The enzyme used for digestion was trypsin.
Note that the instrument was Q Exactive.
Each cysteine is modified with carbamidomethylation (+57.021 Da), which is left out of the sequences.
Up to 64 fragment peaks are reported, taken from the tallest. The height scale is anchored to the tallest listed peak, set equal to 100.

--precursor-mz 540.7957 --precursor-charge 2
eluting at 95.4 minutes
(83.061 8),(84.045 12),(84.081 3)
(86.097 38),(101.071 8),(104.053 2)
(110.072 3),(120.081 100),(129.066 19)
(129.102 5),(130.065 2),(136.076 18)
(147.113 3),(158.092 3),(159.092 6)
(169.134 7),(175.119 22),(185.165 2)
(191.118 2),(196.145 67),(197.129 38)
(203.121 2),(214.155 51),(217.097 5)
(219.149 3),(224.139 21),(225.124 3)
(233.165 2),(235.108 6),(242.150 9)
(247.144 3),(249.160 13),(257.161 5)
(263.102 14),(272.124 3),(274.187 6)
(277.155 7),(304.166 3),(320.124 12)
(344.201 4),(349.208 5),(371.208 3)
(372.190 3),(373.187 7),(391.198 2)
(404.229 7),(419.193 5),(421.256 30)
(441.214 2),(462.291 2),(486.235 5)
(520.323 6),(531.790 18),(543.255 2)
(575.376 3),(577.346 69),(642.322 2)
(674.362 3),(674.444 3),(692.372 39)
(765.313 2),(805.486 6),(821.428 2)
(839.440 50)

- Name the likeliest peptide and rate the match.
  QIFN[Deamidated]GVFVR, 0.99

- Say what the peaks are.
  84.045 [Q-NH3 immonium] | 86.097 [L/I immonium] | 101.071 [a1] | 120.081 [F immonium] | 158.092 [y1-NH3] | 175.119 [y1] | 214.155 [a2] | 219.149 [int. VF-CO] | 224.139 [b2-H2O] | 225.124 [b2-NH3] | 235.108 [int. FN[Deamidated]-CO] | 242.150 [b2] | 247.144 [int. VF] | 257.161 [y2-NH3] | 263.102 [int. FN[Deamidated]] | 272.124 [int. N[Deamidated]GV] | 274.187 [y2] | 304.166 [int. GVF] | 320.124 [int. FN[Deamidated]G] | 371.208 [b3-H2O] | 372.190 [b3-NH3] | 404.229 [y3-NH3] | 419.193 [int. FN[Deamidated]GV] | 421.256 [y3] | 486.235 [b4-H2O] | 520.323 [y4] | 531.790 [parent-H2O^2+] | 543.255 [b5-H2O] | 577.346 [y5] | 642.322 [b6-H2O] | 692.372 [y6] | 839.440 [y7]